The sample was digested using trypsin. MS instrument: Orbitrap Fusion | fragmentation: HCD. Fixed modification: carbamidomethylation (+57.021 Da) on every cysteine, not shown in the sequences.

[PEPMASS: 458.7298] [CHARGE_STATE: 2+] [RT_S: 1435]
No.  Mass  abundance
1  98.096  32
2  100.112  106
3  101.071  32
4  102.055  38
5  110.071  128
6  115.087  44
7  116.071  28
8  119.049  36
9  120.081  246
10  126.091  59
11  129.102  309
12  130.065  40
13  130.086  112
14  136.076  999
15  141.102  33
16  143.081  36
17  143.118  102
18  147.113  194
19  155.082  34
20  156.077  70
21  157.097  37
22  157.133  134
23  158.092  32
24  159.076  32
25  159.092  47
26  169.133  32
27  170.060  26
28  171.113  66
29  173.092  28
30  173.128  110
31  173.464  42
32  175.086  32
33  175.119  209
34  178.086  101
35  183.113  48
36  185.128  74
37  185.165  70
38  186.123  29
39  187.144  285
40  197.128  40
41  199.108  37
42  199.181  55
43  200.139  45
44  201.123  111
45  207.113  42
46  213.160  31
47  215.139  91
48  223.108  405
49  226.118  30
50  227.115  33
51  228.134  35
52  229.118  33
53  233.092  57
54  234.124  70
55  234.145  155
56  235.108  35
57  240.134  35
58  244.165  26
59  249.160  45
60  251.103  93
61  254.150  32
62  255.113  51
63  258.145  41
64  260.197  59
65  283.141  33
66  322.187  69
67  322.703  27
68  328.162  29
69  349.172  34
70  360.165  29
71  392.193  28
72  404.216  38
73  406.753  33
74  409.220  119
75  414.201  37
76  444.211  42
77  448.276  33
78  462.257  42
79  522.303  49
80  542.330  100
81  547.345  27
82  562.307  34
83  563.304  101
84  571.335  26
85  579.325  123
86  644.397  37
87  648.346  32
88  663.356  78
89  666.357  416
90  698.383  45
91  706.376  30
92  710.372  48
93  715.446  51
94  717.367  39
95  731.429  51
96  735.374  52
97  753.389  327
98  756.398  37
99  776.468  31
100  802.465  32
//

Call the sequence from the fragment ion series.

Precursor m/z = 458.7298, charge = 2+, neutral mass = 915.445 Da.

y series, read from the C-terminus, beginning at water plus a proton (19.018):
y1 175.119: +156.101 = R
y2 322.187: +147.068 = F
y3 409.220: +87.033 = S
y4 522.303: +113.083 = L/I
y5 579.325: +57.022 = G
y6 666.357: +87.032 = S
y7 753.389: +87.032 = S
MH+ - last y ion: 163.06 = Y

Record: peptide YSSGLSFR, matched; mass 915.445 Da, calculated. The steps do not tell L from I, so the letters chosen there are not shown by the ladders.

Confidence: very strong
Ions assigned: 136.076 is immonium Y; 666.357 is y6; 223.108 is a2; 753.389 is y7; 120.081 is immonium F; 175.119 is y1; 579.325 is y5; 409.220 is y3; 201.123 is internal-LS; 173.128 is internal-LS-CO; 143.118 is internal-GL-CO; 251.103 is b2; 322.187 is y2; 171.113 is internal-GL; 233.092 is b2-H2O; 735.374 is y7-H2O; 522.303 is y4; 183.113 is internal-LS-H2O; 207.113 is internal-SF-CO; 258.145 is internal-SGL; 235.108 is internal-SF; 240.134 is internal-SGL-H2O; 648.346 is y6-H2O; 158.092 is y1-NH3; 392.193 is y3-NH3